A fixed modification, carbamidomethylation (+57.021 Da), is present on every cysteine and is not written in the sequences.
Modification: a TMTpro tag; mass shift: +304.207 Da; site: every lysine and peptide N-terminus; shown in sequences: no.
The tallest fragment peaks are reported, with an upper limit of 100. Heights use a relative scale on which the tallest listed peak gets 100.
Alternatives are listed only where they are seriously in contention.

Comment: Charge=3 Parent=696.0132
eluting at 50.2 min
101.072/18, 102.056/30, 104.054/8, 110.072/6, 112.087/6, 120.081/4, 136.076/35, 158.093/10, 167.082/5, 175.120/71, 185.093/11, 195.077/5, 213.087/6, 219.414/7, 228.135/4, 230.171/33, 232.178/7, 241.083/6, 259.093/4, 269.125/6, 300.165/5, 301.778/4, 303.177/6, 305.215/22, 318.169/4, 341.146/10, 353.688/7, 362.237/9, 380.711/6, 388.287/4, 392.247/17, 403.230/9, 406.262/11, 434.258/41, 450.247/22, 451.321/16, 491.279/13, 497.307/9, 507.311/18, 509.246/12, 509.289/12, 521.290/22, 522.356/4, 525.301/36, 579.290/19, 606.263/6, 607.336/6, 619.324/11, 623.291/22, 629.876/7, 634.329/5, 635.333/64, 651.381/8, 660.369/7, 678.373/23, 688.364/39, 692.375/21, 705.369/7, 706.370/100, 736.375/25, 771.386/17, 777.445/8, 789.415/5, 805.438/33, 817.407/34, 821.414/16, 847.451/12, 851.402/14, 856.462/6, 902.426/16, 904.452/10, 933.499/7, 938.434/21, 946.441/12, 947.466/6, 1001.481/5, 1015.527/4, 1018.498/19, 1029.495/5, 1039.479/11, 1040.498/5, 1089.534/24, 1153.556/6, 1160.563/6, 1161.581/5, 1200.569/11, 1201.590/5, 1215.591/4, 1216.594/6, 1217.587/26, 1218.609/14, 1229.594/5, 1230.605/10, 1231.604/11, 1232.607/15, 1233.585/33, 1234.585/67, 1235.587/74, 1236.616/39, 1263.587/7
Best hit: SENAVQANM(+15.99)ELEFQR - confident
Modifications: oxidation on M9
Cleavages seen: 12 of 14
Neutral mass: 2085.018 Da
Residues the ladder does not order: A7-M9
Peak identities:
| m/z | ion |
|---|---|
| 101.072 | imm(Q) |
| 102.056 | imm(E) |
| 104.054 | imm(M) |
| 112.087 | imm(R-NH3) |
| 120.081 | imm(F) |
| 158.093 | y1-NH3 |
| 175.120 | y1 |
| 303.177 | y2 |
| 305.215 | cleaved tag |
| 392.247 | b1 |
| 450.247 | y3 |
| 521.290 | b2 |
| 579.290 | y4 |
| 607.336 | a3 |
| 635.333 | b3 |
| 678.373 | a4 |
| 688.364 | b4-H2O |
| 692.375 | y5 |
| 706.370 | b4 |
| 777.445 | a5 |
| 805.438 | b5 |
| 821.414 | y6 |
| 904.452 | y7-CH4SO |
| 933.499 | b6 |
| 1018.498 | y8-CH4SO |
| 1089.534 | y9-CH4SO |
| 1217.587 | y10-CH4SO |
| 1263.587 | y10-H2O |
Probably mixed in: GYYEETTSDINGNYR, charge 3, m/z 696.00; its peaks: y4 509.246, b2 525.301, y5 623.291, y6 736.375, b4 817.407, y7 851.402, y8 938.434, y9 1039.479

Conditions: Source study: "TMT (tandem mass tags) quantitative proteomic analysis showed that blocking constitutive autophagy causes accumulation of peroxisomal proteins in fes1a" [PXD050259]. The sample was taken from Arabidopsis thaliana. Sample conditions: material: seedlings; medium: MS solid medium. The digesting enzyme was trypsin. Instrument: Q Exactive HF (fragmentation by HCD).